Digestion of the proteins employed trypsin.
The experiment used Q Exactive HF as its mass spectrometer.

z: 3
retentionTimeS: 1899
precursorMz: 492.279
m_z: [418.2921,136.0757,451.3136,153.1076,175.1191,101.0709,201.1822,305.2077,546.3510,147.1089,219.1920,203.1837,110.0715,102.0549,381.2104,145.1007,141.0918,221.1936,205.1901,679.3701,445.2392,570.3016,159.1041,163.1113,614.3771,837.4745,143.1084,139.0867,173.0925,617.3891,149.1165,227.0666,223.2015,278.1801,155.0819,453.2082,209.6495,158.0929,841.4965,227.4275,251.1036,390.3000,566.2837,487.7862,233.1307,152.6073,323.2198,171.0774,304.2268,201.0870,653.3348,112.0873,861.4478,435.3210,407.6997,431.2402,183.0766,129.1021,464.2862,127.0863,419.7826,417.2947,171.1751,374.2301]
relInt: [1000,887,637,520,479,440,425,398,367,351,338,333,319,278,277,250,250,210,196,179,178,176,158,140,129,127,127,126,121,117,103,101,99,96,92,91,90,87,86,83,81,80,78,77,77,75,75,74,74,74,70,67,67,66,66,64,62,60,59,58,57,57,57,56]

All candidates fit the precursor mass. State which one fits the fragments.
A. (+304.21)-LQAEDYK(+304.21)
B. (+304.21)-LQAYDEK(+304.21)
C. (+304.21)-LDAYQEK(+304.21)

Option A. b and y ions matched in the spectrum: 6 for A, 4 for B and 2 for C.

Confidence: 95%
Ion assignments:
101.07  Imm-Q
102.05  Imm-E
136.08  Imm-Y
305.21  whole tag
390.30  a1
418.29  b1
451.31  y1
546.35  b2
614.38  y2
617.39  b3
861.45  b5